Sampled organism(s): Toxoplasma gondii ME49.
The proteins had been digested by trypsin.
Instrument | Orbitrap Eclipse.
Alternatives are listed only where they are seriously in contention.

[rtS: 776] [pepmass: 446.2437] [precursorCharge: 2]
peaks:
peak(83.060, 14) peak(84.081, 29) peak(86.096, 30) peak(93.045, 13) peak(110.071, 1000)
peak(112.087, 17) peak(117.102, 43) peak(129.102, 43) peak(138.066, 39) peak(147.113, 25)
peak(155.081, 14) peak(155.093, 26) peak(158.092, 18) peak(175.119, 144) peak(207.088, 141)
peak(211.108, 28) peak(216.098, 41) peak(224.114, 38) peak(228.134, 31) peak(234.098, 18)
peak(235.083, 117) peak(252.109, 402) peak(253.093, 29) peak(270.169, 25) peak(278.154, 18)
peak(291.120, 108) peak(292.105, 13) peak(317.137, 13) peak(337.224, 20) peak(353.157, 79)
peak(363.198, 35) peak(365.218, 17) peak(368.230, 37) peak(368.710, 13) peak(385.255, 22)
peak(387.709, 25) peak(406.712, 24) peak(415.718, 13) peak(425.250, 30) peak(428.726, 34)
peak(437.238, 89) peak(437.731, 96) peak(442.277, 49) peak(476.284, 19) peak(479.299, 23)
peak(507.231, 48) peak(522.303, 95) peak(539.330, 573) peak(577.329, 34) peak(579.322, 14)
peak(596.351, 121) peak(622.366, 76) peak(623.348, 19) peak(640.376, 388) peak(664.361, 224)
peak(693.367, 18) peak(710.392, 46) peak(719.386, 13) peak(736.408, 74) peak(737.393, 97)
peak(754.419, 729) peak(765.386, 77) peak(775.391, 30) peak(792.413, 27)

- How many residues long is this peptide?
  Peptide length = 8 residues.

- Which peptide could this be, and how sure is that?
  HNTPGPLR, 0.99

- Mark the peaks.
  immonium H: 110.071
y7: 754.419
y5: 539.330
b2: 252.109
y6: 640.376
y1: 175.119
b2-NH3: 235.083
y7-NH3: 737.393
parent-NH3++: 437.731
y5-NH3: 522.303
parent-H2O++: 437.238
b3: 353.157
y6-H2O: 622.366
y7-H2O: 736.408
y4: 442.277
b5: 507.231
NT internal: 216.098
a2: 224.114
y3-NH3: 368.230
immonium L/I: 86.096
y4-NH3: 425.250
y5++: 270.169
y3: 385.255
y6-NH3: 623.348
b2-H2O: 234.098
y1-NH3: 158.092
PGPL internal: 365.218
immonium R-NH3: 112.087
PG internal: 155.081
y7-H2O++: 368.710

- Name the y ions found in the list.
  y1, y3, y4, y5, y6 and y7.

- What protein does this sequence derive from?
  C3H1-type domain-containing protein (TGME49_306400, S8G6X4), residues 110 to 117.

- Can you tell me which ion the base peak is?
  m/z 110.071 is identified as immonium H, representing the immonium ion of histidine.